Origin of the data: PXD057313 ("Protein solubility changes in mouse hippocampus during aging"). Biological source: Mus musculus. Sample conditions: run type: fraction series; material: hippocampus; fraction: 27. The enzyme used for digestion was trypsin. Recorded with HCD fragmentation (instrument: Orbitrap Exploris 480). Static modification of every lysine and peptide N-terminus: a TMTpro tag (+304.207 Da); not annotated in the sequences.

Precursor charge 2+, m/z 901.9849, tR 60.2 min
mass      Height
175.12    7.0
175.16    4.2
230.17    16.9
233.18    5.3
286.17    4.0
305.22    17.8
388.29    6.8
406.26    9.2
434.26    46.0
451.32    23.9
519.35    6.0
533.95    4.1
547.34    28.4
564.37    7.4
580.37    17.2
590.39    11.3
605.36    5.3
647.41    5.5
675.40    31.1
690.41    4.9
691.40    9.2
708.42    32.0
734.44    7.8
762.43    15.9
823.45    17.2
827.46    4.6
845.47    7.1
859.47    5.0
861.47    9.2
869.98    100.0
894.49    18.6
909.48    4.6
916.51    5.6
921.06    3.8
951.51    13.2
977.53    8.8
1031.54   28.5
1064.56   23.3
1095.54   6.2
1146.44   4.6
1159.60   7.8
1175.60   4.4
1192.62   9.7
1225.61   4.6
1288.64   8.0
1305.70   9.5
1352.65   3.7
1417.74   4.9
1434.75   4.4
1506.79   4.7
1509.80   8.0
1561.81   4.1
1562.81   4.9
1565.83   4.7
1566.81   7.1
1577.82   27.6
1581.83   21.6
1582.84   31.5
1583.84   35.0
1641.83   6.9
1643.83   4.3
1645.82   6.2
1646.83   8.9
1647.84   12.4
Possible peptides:
* ELQSM[Oxidation]ADQEK	0.99
Elemental formula: C63[13C]14H129N15[15N]4O27S; Calculated mass: 1801.9377 Da; Error: +9.7 ppm; Matched intensity: 61%; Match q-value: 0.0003; Organism: Mus musculus
Peak labels:
y1 +K 451.32
y2 +E 580.37
y3 +Q 708.42
y4 +D 823.45
y5 +A 894.49
b1 +E 434.26
b2 +L 547.34
b3 +Q 675.40
b4 +S 762.43
b5 +M[Oxidation] 909.48
b7 +AD 1095.54
y3-H2O 690.41
y3-NH3 691.40
y6-CH4SO 977.53
y7-CH4SO 1064.56
y8-CH4SO 1192.62
y9-CH4SO 1305.70
b5-CH4SO 845.47
b6-CH4SO 916.51
b7-CH4SO 1031.54
b8-CH4SO 1159.60
b9-CH4SO 1288.64
a1 406.26
a2 519.35
a3 647.41
a4 734.44
parent-CH4SO^2 869.98
intact tag 305.22